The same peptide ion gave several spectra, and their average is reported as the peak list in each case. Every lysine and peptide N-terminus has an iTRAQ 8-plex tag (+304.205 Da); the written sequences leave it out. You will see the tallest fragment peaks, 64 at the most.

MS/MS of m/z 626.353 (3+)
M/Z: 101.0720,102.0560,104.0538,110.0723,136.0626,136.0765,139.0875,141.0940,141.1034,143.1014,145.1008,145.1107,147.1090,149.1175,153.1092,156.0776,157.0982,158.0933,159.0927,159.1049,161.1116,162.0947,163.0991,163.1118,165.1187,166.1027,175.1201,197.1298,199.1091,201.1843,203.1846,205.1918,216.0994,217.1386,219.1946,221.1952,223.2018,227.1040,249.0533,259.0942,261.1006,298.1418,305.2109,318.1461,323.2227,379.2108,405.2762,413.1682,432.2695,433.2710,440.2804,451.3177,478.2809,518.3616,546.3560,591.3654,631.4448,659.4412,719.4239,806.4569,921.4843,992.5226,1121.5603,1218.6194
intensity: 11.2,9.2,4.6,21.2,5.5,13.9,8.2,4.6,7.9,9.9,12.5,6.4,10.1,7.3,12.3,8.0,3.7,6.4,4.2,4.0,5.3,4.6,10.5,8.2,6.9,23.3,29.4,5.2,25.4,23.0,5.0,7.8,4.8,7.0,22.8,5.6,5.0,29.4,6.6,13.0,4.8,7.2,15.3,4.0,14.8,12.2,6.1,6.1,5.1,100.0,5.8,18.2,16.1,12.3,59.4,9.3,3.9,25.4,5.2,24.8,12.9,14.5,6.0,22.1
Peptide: QILPEAN(+0.98)SQIVGFR - 99%
Modifications: deamidation on N7
Calculated mass: 1876.0361 Da
Matched intensity: 58%
Residues whose order the peaks leave open: G12-F13
Assigned peaks:
  101.0720 imm Q
  102.0560 imm E
  157.0982 internal VG
  158.0933 y_1-NH3
  175.1201 y_1
  199.1091 internal PE-CO
  216.0994 internal SQ
  227.1040 internal PE
  298.1418 internal PEA
  305.2109 whole tag
  379.2108 y_3
  405.2762 a_1
  413.1682 internal PEAN(+0.98)
  433.2710 b_1
  478.2809 y_4
  518.3616 a_2
  546.3560 b_2
  591.3654 y_5
  631.4448 a_3
  659.4412 b_3
  719.4239 y_6
  806.4569 y_7
  921.4843 y_8
  992.5226 y_9
  1121.5603 y_10
  1218.6194 y_11

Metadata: Taxon: Escherichia coli. Fragmented using HCD.